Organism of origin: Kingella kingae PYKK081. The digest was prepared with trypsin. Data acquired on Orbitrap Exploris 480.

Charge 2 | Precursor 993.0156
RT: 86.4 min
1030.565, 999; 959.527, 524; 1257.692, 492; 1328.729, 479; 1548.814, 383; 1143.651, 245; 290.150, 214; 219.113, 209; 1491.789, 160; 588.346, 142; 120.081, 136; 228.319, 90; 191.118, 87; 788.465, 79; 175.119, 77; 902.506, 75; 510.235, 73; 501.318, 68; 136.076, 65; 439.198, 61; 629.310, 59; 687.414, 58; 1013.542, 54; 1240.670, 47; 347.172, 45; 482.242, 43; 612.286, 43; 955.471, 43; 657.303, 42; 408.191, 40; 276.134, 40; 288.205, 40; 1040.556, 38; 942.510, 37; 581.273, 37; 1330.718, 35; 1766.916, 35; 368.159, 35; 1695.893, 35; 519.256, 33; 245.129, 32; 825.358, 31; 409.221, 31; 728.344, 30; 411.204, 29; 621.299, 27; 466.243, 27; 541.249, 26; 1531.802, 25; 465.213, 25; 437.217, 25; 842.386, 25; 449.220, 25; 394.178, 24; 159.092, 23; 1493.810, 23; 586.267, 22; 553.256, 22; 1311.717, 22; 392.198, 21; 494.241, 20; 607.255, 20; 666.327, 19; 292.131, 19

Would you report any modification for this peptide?
None.

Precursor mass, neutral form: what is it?
The neutral mass is 1984.017 Da, from (m/z − 1.00728) × 2.

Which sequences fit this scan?
FAAFGYANIAGNTVSGGVLR (confidence 0.99)

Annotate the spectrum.
mz,ion
120.081,immonium F
136.076,immonium Y
175.119,y1
191.118,a2
219.113,b2
276.134,internal AFG
288.205,y2
290.150,b3
292.131,internal GYA
347.172,internal AAFG
368.159,internal FGY
409.221,a4
437.217,b4
439.198,internal AFGY
466.243,a5
494.241,b5
501.318,y5
588.346,y6
629.310,a6
657.303,b6
687.414,y7
728.344,b7
788.465,y8
825.358,b8-NH3
842.386,b8
902.506,y9
942.510,y10-NH3
955.471,b9
959.527,y10
1013.542,y11-NH3
1030.565,y11
1143.651,y12
1240.670,y13-NH3
1257.692,y13
1311.717,y14-NH3
1328.729,y14
1491.789,y15
1531.802,y16-NH3
1548.814,y16
1695.893,y17
1766.916,y18

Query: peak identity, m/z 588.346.
The ion observed at m/z 588.346 is y6. It represents the last 6 residues (SGGVLR), charge 1+.